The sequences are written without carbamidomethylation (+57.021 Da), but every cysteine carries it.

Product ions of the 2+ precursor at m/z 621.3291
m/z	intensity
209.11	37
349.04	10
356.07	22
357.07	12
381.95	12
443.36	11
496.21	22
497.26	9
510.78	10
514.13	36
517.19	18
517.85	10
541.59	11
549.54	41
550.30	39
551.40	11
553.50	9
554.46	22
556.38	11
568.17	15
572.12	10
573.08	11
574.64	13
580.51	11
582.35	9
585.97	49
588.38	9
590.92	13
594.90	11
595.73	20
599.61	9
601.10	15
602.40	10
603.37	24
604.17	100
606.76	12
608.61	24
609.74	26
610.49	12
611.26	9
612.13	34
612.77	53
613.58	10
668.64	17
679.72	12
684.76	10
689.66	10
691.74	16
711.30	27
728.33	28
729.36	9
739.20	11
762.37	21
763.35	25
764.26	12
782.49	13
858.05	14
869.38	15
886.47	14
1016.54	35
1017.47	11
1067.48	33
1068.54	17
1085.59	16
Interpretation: AHFSAPSNVRR - 0.99
PTMs: none; Error: +0.9 ppm; Share of listed intensity explained: 30%; Bond coverage: 5 of 10; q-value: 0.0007; From protein: Uncharacterized protein (CHLRE_01g040000v5, A8HMG7); Taxon: Chlamydomonas reinhardtii; Order not shown by the fragments: S4-A5, P6-R10
Explained peaks: 209.11: b2, 356.07: b3, 496.21: b5-18, 497.26: b5-18 13C, 514.13: b5, 517.19: y9^2+, 585.97: y10^2+, 612.13: prec-18^2+, 711.30: y6-17, 728.33: y6, 729.36: y6 13C, 869.38: y8-17, 886.47: y8, 1067.48: b10, 1068.54: b10 13C

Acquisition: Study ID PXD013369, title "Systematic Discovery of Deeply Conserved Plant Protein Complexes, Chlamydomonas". Organism(s): Chlamydomonas reinhardtii. Recorded for this sample: run type: fraction series; strain: UTEX 2337 (cell wall-less); material: whole cells; extract: nuclear extract (CelLytic PN kit); method: size exclusion fractionation (BioSep-SEC-s4000), Orbitrap Fusion; fraction: 14. Digestion was done with trypsin. Expect fragment mass errors of up to 0.5 m/z.